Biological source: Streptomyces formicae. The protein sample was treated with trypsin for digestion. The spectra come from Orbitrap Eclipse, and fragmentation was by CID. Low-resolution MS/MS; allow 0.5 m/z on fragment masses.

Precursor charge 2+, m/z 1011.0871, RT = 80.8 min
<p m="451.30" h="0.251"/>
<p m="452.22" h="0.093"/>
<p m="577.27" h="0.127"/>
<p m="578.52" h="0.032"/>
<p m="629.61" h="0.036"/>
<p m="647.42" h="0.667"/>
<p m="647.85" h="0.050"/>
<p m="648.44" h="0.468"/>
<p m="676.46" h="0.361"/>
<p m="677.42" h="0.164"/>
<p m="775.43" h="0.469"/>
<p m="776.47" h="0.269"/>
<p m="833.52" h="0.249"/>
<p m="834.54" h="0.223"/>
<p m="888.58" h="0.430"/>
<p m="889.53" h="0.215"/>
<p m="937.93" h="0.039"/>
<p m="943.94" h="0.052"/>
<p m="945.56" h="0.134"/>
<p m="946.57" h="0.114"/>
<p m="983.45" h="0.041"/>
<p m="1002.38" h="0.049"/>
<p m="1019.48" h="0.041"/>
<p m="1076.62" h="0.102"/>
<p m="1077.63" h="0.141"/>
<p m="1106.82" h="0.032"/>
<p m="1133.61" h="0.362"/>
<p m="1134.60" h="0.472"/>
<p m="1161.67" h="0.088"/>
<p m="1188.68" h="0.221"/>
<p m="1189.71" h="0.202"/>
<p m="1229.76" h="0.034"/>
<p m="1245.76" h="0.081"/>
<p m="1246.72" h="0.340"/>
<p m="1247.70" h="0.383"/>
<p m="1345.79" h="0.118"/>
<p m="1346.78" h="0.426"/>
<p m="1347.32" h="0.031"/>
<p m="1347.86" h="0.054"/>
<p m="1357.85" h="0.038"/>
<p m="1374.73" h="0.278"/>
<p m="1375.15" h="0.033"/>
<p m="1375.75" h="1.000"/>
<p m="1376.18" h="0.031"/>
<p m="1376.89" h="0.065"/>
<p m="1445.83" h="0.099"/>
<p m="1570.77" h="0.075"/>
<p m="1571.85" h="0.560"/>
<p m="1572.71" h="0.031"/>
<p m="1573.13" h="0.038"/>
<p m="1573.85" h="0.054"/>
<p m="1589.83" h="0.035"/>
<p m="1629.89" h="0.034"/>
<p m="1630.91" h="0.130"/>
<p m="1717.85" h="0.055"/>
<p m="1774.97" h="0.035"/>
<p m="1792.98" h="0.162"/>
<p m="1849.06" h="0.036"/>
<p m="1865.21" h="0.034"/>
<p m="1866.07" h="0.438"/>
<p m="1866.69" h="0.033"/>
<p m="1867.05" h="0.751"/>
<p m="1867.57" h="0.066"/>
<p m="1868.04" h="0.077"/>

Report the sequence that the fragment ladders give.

The 2+ precursor at m/z 1011.0871 corresponds to a neutral mass of 2020.160 Da.

The y ladder begins at 19.018 (water plus a proton) and is read from the C-terminus:
y1 451.30: +432.28 = K(+304.21)
y3 647.42: +196.12 = a gap (could be P + V, in either order)
y4 776.47: +129.05 = E
y5 833.52: +57.05 = G
y6 1019.48: +185.96 = W
y7 1076.62: +57.14 = G
y8 1133.61: +56.99 = G
y9 1246.72: +113.11 = L/I
y10 1345.79: +99.07 = V
y ion 1629.89: +284.10 = a gap (could be F + H, or H + M(+15.99), or Q + R, in either order)
Step from the last y ion to MH+: 391.28 = S with the terminal +304.21

The b ladder begins at 1.007 (a proton) and is read from the N-terminus:
b ion 577.27: +576.26 = a stretch that the mass alone does not identify
b ion 676.46: +99.19 = V
b ion 775.43: +98.97 = V
b ion 888.58: +113.15 = L/I
b ion 945.56: +56.98 = G
b ion 1188.68: +243.12 = a gap (could be D + Q, or E + N, or G + W, or R + S, in either order)
b ion 1245.76: +57.08 = G
b ion 1374.73: +128.97 = E
b ion 1570.77: +196.04 = a gap (could be P + V, in either order)
What remains between the final b ion and the whole peptide (MH+, less water)? 432.39 = K(+304.21)

b 577.27 plus y 1629.89 differs from the neutral mass plus two protons by 184.99 = a gap (could be A + N, or G + Q, in either order)

Partial sequence: [TMTpro]-S<gap 184.99>VVLGGWGE<gap 196.04>K[TMTpro]. Mass does not tell L from I, so L stands for either.

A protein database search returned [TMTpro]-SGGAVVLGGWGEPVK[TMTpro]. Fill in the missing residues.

GGA accounts for the 184.99 gap (calc. 185.080).
PV accounts for the 196.04 gap (calc. 196.121).
Whole peptide: calculated 2020.160 Da, measured 2020.160.

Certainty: 0.99
Assignments: y1 at 451.30; y1 isotope at 452.22; b4 at 577.27; y3 at 647.42; b5 at 676.46; b5 isotope at 677.42; b6 at 775.43; y4 at 776.47; y5 at 833.52; b7 at 888.58; b7 isotope at 889.53; b8 at 945.56; y6 at 1019.48; y7 at 1076.62; y8 at 1133.61; b10 at 1188.68; b10 isotope at 1189.71; y9-NH3 at 1229.76; b11 at 1245.76; y9 at 1246.72; y10 at 1345.79; b12 at 1374.73; b14 at 1570.77; y14 at 1629.89